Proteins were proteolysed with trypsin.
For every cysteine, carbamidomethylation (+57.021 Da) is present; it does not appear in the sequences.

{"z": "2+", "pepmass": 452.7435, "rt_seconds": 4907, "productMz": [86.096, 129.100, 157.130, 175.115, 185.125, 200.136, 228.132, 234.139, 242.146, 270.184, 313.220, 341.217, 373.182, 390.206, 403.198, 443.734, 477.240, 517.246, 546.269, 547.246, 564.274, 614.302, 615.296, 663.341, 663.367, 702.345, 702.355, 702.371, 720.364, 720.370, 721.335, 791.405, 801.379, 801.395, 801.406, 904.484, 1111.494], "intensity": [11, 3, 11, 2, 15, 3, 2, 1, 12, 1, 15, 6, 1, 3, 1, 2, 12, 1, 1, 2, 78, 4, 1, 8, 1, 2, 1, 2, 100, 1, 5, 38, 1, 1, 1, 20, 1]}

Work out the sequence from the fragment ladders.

The neutral mass is 903.472 Da for the 2+ precursor at m/z 452.7435.

y fragments, read from the C-terminus, starting with one water and one proton (19.018):
y? 390.206: +371.188 = residues not identified by this step
y? 477.240: +87.034 = S
y? 564.274: +87.034 = S
y? 663.341: +99.067 = V
y? 720.364: +57.023 = G
y? 791.405: +71.041 = A
From the last y ion up to MH+: 113.07 = L/I

b series from the N-terminal end, starting value H+ (1.007):
b? 242.146: +241.139 = tentatively L/I + Q, order unknown
b? 341.217: +99.071 = V

Reading, N- to C-terminus: LAGVSS(371.188 Da) (unresolved stretches are given as masses). L stands for leucine or isoleucine, which have the same mass.

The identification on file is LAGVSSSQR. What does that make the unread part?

Gap 371.188 -> SQR (371.192)
The whole peptide comes to 903.477 Da, against 903.472 measured.

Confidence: 0.99
Fragment annotation:
390.206	y3
477.240	y4
564.274	y5
663.341	y6
720.364	y7
791.405	y8
242.146	b3
341.217	b4
373.182	y3-NH3
546.269	y5-H2O
547.246	y5-NH3
702.355	y7-H2O
313.220	a4
443.734	precursor-H2O++
904.484	precursor
228.132	int(AGV)
86.096	imm L/I